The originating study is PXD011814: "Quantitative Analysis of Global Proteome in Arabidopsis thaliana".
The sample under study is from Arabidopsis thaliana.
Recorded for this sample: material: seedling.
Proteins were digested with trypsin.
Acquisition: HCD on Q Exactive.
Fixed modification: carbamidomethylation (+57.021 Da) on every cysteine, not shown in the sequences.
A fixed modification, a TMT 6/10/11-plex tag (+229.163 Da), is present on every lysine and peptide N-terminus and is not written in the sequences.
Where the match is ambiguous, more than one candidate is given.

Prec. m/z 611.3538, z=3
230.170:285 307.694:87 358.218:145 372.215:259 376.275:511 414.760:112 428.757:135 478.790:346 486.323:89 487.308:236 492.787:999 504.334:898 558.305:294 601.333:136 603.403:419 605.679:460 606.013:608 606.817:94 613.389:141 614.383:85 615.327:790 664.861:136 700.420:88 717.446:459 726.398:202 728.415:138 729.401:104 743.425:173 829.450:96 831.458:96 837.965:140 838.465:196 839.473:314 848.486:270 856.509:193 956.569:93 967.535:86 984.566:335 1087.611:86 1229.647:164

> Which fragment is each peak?
y1 at 376.28 | y2 at 504.33 | y3 at 603.40 | y4 at 717.45 | y5 at 848.49 | b3 at 614.38 | b3^2+ at 307.69 | b4 at 743.43 | b4^2+ at 372.22 | b5 at 856.51 | b5^2+ at 428.76 | b6 at 984.57 | b6^2+ at 492.79 | b7^2+ at 558.31 | b8 at 1229.65 | b8^2+ at 615.33 | b9^2+ at 664.86 | y2-H2O at 486.32 | y2-NH3 at 487.31 | y4-NH3 at 700.42 | y5-NH3 at 831.46 | b4-NH3 at 726.40 | b6-NH3 at 967.54 | b8-NH3^2+ at 606.82 | a6 at 956.57 | precursor-NH3^3+ at 605.68 | cleaved tag at 230.17 | precursor-NH3^3+ isotope at 606.01

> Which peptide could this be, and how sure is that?
RVEELQMNVQK (high, 99%)